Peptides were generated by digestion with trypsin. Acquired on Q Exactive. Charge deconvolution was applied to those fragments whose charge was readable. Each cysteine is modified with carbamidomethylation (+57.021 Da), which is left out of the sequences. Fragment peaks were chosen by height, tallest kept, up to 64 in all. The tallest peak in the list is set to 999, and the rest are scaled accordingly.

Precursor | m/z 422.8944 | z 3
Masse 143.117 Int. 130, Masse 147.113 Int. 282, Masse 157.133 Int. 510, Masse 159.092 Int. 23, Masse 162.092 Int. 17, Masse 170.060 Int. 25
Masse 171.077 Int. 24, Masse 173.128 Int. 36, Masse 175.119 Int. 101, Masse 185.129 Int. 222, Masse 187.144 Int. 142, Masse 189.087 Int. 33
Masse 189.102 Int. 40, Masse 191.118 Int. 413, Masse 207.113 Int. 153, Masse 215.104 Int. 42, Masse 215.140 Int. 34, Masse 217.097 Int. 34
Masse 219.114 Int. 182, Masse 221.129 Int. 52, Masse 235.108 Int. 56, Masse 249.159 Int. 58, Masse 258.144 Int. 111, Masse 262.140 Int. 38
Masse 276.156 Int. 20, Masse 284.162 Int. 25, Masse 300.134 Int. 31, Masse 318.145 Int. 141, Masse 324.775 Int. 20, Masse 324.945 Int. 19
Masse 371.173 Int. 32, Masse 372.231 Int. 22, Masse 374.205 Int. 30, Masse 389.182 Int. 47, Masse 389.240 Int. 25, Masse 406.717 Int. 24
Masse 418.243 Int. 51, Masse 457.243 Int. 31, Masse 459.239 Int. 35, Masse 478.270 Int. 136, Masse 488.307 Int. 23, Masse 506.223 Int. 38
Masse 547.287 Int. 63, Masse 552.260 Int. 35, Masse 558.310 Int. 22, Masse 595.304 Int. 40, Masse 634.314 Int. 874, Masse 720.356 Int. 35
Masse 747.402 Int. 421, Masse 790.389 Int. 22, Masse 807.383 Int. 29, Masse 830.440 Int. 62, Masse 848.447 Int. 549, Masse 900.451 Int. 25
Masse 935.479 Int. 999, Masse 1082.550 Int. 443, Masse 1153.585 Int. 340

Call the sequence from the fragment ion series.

In neutral form, the 3+ precursor at m/z 422.8944 has a mass of 1265.661 Da.

Starting from water plus a proton (19.018), the y series reads from the C-terminus:
y1 147.113: +128.095 = K
y2 262.140: +115.027 = D
y3 418.243: +156.103 = R
y4 547.287: +129.044 = E
y5 634.314: +87.027 = S
y6 747.402: +113.088 = L/I
y7 848.447: +101.045 = T
y8 935.479: +87.032 = S
y9 1082.550: +147.071 = F
y10 1153.585: +71.035 = A
End of the y ladder to MH+: 113.08 = L/I

Sequence matched: IAFSTLSERDK (theoretical mass 1265.662 Da). The steps do not tell L from I, so the letters chosen there are not shown by the ladders.

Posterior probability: 0.99
Peak labels: 147.113 y1, 157.133 a2, 171.077 internal-ST-H2O, 185.129 b2, 187.144 internal-TL-CO, 189.087 internal-ST, 191.118 internal-AF-CO, 207.113 internal-FS-CO, 215.140 internal-TL, 217.097 internal-FS-H2O, 219.114 internal-AF, 235.108 internal-FS, 262.140 y2, 374.205 y6^2+, 418.243 y3, 459.239 y8-H2O^2+, 547.287 y4, 634.314 y5, 747.402 y6, 830.440 y7-H2O, 848.447 y7, 935.479 y8, 1082.550 y9, 1153.585 y10